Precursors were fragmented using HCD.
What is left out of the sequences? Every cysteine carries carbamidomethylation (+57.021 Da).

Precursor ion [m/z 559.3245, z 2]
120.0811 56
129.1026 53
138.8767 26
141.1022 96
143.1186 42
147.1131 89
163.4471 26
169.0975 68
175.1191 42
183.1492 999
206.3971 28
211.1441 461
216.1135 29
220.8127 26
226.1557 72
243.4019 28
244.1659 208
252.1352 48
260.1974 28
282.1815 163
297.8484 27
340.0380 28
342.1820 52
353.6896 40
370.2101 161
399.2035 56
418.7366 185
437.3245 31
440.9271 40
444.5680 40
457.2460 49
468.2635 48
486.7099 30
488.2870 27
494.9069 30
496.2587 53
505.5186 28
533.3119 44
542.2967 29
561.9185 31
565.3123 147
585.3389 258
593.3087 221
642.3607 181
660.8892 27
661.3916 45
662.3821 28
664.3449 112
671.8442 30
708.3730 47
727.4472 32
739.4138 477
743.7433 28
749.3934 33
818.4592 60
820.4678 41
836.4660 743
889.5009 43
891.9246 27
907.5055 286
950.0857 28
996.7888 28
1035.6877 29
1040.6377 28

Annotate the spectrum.
y1 (147.1131), y2 (244.1659), y4 (488.2870), y5 (585.3389), y6 (642.3607), y7 (739.4138), y7++ (370.2101), y8 (836.4660), y8++ (418.7366), y9 (907.5055), b2 (211.1441), b3 (282.1815), b6 (533.3119), y1-H2O (129.1026), y2-H2O (226.1557), a2 (183.1492), int(AP-CO) (141.1022), int(AP) (169.0975), int(PPG) (252.1352), int(PPF) (342.1820), int(GPPF) (399.2035), int(PGPPF) (496.2587), int(PPGPPF) (593.3087), imm. F (120.0811)

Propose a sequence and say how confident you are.
PIAPPGPPFPK (confidence 0.99)

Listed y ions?
y1, y2, y4, y5, y6, y7, y8 and y9.

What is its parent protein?
Titin (TTN, Q8WZ42), residues 17345 to 17355.

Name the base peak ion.
m/z 183.1492 is a2: the first 2 residues (PI), charge 1+, minus CO.